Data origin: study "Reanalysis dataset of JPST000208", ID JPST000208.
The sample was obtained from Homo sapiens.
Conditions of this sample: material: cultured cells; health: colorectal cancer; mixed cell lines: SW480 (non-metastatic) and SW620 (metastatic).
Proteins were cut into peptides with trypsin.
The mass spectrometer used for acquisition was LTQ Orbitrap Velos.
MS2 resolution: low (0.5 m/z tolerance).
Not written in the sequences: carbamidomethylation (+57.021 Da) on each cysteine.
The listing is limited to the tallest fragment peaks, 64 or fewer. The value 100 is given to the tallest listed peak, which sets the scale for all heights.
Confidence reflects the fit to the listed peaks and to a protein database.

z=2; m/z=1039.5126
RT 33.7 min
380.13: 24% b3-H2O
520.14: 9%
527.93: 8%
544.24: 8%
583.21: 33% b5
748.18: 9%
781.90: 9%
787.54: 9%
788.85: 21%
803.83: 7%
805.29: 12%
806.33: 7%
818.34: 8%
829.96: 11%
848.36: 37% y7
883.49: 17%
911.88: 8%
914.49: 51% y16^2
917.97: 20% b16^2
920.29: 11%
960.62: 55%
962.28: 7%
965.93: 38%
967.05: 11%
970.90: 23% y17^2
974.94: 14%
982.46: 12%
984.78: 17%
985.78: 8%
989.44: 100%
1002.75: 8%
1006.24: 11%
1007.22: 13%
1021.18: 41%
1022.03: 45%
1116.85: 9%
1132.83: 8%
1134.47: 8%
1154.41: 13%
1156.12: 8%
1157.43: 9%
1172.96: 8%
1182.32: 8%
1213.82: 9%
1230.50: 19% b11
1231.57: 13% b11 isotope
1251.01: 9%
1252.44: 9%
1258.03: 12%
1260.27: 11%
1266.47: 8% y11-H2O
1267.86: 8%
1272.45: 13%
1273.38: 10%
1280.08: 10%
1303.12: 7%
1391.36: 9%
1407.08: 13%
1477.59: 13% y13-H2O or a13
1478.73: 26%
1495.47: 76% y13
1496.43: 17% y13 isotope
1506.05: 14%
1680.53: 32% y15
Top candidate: HLFGQPNSAYDFKTNNPK [fairly confident, 90%]
Molecular formula: C94H136N26O28; Monoisotopic mass: 2077.0017 Da; Precursor mass error: +4.3 ppm; Matched intensity: 32%; Observed mass: 2077.011 Da